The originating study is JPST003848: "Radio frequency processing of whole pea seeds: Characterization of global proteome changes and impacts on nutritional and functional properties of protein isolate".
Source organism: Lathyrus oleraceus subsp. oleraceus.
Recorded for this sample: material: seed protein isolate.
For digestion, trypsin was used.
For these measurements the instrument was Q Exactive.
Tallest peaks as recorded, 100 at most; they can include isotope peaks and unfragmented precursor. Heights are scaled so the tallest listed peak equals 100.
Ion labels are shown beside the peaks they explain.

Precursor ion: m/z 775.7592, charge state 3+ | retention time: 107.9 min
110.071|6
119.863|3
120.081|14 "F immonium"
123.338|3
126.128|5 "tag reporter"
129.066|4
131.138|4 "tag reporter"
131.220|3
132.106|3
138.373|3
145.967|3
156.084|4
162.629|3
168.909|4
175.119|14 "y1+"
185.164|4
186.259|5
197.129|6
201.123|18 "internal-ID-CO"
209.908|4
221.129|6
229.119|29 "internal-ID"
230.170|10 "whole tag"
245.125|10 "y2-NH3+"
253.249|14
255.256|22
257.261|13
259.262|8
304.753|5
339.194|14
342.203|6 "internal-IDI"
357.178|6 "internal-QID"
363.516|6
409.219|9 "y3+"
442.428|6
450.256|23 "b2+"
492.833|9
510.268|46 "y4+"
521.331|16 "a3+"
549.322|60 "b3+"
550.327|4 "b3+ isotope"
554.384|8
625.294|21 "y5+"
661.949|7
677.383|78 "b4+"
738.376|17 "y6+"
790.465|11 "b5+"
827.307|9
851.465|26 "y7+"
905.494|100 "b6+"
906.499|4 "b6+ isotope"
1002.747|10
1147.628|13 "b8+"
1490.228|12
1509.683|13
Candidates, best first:
1. [+229.1629]-YGVQIDIEVLDLLDTFSR (prob. 99%)
PTMs: a TMT 6/10/11-plex tag on the N-terminus | Formula: C103[13C]4H170N23[15N]O33 | Calculated mass: 2324.2467 Da | Precursor mass error: +3.9 ppm | Bonds covered: 12 of 17 | Order not shown by the fragments: Y1-G2, I7-E8, V9-D11, F16-S17